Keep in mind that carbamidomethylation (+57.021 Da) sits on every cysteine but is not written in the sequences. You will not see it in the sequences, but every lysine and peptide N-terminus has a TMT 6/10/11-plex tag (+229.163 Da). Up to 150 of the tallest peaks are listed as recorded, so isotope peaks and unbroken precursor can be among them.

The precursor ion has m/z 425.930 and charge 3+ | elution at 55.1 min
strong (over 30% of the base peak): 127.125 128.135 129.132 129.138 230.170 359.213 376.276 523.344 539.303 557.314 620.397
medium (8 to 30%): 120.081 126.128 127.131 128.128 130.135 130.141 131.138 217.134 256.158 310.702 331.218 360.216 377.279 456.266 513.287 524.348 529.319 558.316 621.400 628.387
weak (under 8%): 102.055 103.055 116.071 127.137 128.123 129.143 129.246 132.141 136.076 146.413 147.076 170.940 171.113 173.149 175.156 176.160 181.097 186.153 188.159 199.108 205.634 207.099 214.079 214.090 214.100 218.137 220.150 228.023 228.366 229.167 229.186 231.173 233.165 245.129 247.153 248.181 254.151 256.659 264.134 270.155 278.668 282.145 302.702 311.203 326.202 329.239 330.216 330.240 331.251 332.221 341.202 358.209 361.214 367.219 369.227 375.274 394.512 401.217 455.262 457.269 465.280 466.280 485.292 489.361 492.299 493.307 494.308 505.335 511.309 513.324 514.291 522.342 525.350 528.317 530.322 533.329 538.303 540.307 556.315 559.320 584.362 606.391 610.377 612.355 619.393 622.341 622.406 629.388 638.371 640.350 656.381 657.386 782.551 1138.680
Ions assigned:
102.055  immonium E
120.081  immonium F
126.128  reporter
127.125  reporter
127.131  reporter
127.137  reporter
128.123  reporter
128.128  reporter
128.135  reporter
129.132  reporter
129.138  reporter
129.143  reporter
130.135  reporter
130.141  reporter
131.138  reporter
132.141  reporter iso1
171.113  PT-CO internal
181.097  PT-H2O internal
199.108  PT internal
217.134  PF-CO internal
218.137  PF-CO internal iso1
230.170  whole tag
231.173  whole tag iso1
245.129  PF internal
310.702  y3^2
311.203  y3^2 iso1
331.218  a1
332.221  a1 iso1
359.213  b1
360.216  b1 iso1
376.276  y1
377.279  y1 iso1
456.266  b2
457.269  b2 iso1
505.335  y2-H2O
523.344  y2
524.348  y2 iso1
525.350  y2 iso2
529.319  a3
530.322  a3 iso1
539.303  b3-H2O
540.307  b3-H2O iso1
557.314  b3
558.316  b3 iso1
559.320  b3 iso2
620.397  y3
621.400  y3 iso1
622.406  y3 iso2
628.387  a4
629.388  a4 iso1
638.371  b4-H2O
656.381  b4
657.386  b4 iso1
First choice: EPTVPFK - confident
Modified residues: only the fixed ones; Elemental formula: C55[13C]8H100N10[15N]2O15; Theoretical neutral mass: 1274.7640 Da; Intensity explained: 88%; Cleavages seen: 6 of 6; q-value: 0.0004; Organism: Mus musculus; Neutral mass: 1274.768 Da

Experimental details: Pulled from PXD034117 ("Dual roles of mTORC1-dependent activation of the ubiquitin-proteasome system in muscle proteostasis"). Species sampled: Mus musculus. Experimental condition: material: skeletal muscle. Digestion was done with trypsin. Tandem mass spectra were obtained on Q Exactive HF.